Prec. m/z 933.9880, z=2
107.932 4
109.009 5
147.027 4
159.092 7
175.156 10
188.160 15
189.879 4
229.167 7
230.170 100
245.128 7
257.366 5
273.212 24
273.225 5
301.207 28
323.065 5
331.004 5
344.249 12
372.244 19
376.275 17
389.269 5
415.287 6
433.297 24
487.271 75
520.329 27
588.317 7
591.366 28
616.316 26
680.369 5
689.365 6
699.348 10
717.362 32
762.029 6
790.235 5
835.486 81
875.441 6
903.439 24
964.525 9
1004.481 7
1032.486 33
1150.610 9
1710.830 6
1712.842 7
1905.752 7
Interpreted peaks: y1 +K(tmt) at 376.28, y2 +G at 433.30, y3 +S at 520.33, y4 +A at 591.37, y6 +PF at 835.49, y7 +E at 964.53, y8 +W at 1150.61, b1 +(tmt)-A at 301.21, b2 +A at 372.24, b3 +D at 487.27, b4 +E at 616.32, b5 +T at 717.36, b6 +W at 903.44, b7 +E at 1032.49, y2-H2O at 415.29, b5-H2O at 699.35, a1 at 273.21, a2 at 344.25, a4 at 588.32, a5 at 689.37, a6 at 875.44, internal-PF at 245.13, W immonium at 159.09, intact tag at 230.17
What it could be:
1) (tmt)-AADETWEPFASGK(tmt): 99%
Molecular formula: C79[13C]8H129N17[15N]2O26; Theoretical neutral mass: 1865.9565 Da; Mass error: +2.6 ppm; Explained intensity: 84%; Bonds covered: 11 of 12; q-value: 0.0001; Measured neutral mass: 1865.961 Da

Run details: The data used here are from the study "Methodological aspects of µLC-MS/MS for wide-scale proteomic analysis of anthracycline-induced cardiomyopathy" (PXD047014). The origin of the sample is Oryctolagus cuniculus. Recorded for this sample: strain: New Zealand White; material: left ventricular myocardium; tmt channels: daunorubicin-treated and saline control, 3 animals each. The digesting enzyme was trypsin. Instrument used: Q Exactive. Fragmentation used: HCD.